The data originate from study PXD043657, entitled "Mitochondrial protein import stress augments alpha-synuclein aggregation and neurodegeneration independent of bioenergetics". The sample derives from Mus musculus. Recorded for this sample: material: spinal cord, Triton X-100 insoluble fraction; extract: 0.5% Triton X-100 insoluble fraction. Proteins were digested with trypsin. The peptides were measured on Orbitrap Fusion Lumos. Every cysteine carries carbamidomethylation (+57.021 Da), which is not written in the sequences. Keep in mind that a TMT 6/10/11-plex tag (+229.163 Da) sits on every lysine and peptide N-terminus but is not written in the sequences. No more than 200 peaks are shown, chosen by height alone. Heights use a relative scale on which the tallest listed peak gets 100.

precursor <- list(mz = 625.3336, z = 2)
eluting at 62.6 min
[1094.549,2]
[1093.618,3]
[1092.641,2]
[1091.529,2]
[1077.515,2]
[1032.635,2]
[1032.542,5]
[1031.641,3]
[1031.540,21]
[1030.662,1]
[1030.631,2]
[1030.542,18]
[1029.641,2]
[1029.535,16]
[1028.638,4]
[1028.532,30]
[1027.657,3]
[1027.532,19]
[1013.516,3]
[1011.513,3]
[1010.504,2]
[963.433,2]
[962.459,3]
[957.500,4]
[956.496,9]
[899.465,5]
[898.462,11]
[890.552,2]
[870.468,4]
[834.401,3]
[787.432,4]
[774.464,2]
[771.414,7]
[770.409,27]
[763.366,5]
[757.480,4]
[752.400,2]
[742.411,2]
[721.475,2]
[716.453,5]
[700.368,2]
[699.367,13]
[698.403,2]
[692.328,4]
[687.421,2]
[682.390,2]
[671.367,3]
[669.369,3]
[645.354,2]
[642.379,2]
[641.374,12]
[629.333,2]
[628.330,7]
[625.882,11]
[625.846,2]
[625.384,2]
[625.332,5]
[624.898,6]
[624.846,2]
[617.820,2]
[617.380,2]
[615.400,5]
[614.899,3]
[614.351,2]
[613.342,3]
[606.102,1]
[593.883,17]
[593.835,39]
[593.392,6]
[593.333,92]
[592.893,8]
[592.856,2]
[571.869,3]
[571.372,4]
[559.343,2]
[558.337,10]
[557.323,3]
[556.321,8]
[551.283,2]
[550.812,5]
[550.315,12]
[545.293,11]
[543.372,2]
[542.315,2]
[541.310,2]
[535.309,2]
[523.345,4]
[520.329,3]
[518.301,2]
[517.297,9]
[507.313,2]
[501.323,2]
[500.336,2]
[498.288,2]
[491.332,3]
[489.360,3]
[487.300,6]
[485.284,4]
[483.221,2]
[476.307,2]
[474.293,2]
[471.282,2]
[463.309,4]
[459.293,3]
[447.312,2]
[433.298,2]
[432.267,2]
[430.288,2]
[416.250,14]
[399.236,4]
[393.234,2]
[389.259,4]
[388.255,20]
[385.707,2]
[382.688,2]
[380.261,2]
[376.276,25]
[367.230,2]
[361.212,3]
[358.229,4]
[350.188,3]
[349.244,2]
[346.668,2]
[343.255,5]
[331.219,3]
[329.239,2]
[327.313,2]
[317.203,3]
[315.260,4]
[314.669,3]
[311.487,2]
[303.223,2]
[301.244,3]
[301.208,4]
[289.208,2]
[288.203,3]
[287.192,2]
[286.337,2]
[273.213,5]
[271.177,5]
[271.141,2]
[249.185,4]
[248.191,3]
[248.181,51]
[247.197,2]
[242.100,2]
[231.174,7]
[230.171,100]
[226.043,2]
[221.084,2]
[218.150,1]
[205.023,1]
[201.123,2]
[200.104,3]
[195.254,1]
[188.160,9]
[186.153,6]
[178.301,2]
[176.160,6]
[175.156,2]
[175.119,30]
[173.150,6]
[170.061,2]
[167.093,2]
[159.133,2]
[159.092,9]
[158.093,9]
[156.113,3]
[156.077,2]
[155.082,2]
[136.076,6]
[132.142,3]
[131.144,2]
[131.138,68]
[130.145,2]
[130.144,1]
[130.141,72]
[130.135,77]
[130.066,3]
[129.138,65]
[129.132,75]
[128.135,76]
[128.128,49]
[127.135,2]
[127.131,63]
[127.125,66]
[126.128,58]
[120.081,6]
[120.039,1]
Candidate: WEM[+15.9949]AAQLR 99%
PTMs: oxidation on M3 | Elemental formula: C52[13C]4H89N14[15N]O15S | Theoretical neutral mass: 1248.6488 Da | Matched intensity: 66% | Order not shown by the fragments: none
Peak identities: [(126.128, "reporter"), (127.125, "reporter"), (127.131, "reporter"), (127.135, "reporter"), (128.128, "reporter"), (128.135, "reporter"), (129.132, "reporter"), (129.138, "reporter"), (130.135, "reporter"), (130.141, "reporter"), (130.144, "reporter"), (130.145, "reporter"), (131.138, "reporter"), (131.144, "reporter"), (132.142, "reporter 13C"), (158.093, "y1-NH3"), (159.092, "imm W"), (175.119, "y1"), (230.171, "intact tag"), (231.174, "intact tag 13C"), (271.177, "y2-NH3"), (288.203, "y2"), (388.255, "a1"), (389.259, "a1 13C"), (399.236, "y3-NH3"), (416.250, "b1"), (487.300, "y4"), (517.297, "a2"), (518.301, "a2 13C"), (541.310, "y5-NH3"), (545.293, "b2"), (558.337, "y5"), (559.343, "y5 13C"), (593.333, "prec-CH4SO++"), (593.835, "prec-CH4SO++ 13C"), (625.332, "prec++"), (628.330, "b3-CH4SO"), (629.333, "b3-CH4SO 13C"), (641.374, "y6-CH4SO"), (642.379, "y6-CH4SO 13C"), (692.328, "b3"), (699.367, "b4-CH4SO"), (700.368, "b4-CH4SO 13C"), (763.366, "b4"), (770.409, "b5-CH4SO"), (771.414, "b5-CH4SO 13C"), (834.401, "b5"), (898.462, "b6-CH4SO"), (899.465, "b6-CH4SO 13C"), (962.459, "b6")]